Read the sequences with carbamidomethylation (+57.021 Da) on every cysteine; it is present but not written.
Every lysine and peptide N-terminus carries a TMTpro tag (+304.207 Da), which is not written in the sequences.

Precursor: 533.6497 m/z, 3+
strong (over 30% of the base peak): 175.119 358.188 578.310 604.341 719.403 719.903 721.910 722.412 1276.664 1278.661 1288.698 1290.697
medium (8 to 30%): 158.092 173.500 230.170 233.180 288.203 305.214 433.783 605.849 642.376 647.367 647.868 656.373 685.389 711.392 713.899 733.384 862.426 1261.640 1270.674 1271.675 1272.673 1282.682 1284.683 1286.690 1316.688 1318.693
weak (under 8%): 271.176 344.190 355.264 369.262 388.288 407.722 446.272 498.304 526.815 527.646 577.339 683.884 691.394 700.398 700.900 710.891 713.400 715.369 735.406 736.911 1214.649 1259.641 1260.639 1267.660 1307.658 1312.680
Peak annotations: y1 +R at 175.119; y2 +L at 288.203; y4 +GT at 446.272; y6 +GT at 604.341; y7 +E at 733.384; y8 +E at 862.426; b1++ +K at 369.262; b2++ +E at 433.783; b3++ +E at 498.304; b4++ +G at 526.815; b5++ +T at 577.339; b6++ +G at 605.849; b7++ +T at 656.373; y1-NH3 at 158.092; y2-NH3 at 271.176; y7-H2O at 715.369; y7-H2O++ at 358.188; b7-H2O++ at 647.367; precursor-H2O+++ at 527.646; whole tag at 305.214; b7-H2O++ 13C at 647.868
Possible identities:
  KEEGTGTLR	confident
Elemental formula: C56[13C]14H121N15[15N]4O22
Error: -0.7 ppm
Cleavages seen: 8 of 8
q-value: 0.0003
Source protein: Talin 2 (Tln2, D3ZA84)
Location: 142-150
Neutral mass: 1597.927 Da
Order not fixed by the main ion series: none

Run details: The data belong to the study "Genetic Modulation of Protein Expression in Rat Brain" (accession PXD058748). The sample analysed here came from Rattus norvegicus. Experimental condition: material: whole brain. Proteins were cut into peptides with trypsin. Spectra from Orbitrap Fusion, fragmentation method HCD.